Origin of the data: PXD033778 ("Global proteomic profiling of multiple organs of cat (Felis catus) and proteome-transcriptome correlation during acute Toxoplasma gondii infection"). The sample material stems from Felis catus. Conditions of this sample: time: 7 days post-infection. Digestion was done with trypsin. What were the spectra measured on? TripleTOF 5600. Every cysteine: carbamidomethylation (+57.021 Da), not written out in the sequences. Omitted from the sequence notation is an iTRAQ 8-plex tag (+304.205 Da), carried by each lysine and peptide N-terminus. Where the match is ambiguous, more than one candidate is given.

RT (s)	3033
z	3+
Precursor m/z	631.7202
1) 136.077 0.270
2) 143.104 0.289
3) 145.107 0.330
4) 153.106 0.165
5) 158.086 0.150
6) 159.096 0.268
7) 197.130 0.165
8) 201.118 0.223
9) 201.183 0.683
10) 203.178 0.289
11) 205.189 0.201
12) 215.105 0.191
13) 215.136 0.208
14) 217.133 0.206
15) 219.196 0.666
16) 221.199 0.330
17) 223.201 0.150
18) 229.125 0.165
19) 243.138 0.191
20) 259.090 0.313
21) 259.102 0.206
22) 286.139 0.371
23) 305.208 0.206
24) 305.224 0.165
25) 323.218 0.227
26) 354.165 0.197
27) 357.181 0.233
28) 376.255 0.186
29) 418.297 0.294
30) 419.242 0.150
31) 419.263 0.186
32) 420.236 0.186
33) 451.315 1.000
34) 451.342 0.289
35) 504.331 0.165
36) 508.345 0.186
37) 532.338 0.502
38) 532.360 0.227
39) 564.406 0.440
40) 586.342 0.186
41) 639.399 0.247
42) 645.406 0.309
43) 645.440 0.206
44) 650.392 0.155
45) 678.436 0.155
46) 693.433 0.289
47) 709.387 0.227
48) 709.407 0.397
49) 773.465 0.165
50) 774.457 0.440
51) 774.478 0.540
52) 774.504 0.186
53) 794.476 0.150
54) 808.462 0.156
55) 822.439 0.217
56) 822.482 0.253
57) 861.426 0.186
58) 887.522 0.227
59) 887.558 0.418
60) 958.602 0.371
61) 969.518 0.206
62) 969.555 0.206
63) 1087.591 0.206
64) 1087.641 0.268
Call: NLIELAELELK
Certainty: 99%
Modified residues: only the fixed ones; Formula: C72[13C]14H149N19[15N]2O25; Monoisotopic mass: 1892.1444 Da; Matched intensity: 24%; Bond coverage: 10 of 10; Taxon: Felis catus; Neutral mass: 1892.139 Da
Marked peaks: 451.315 [y1], 564.406 [y2], 693.433 [y3], 419.263 [b1], 532.338 [b2], 645.440 [b3], 774.457 [b4], 887.558 [b5], 958.602 [b6], 1087.641 [b7]